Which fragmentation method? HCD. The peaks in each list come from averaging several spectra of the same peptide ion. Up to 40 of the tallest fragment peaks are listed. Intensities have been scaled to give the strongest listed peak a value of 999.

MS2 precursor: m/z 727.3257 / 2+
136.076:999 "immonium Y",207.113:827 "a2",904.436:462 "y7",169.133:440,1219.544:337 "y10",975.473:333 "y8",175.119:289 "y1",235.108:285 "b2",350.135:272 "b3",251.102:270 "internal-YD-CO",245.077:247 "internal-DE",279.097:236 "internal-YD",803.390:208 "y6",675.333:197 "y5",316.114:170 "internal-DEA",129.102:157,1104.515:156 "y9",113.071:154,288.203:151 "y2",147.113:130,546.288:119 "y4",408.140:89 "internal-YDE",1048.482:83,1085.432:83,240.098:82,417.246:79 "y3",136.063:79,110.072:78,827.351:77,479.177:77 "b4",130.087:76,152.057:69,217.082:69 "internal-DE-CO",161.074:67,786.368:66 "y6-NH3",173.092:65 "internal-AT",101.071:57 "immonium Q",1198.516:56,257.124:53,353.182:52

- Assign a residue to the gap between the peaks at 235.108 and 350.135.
  gap=115.027; residue=aspartate (D); residue mass=115.027

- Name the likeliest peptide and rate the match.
  AYDEATQEEELR, probability 99%

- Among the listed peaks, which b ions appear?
  b2, b3 and b4.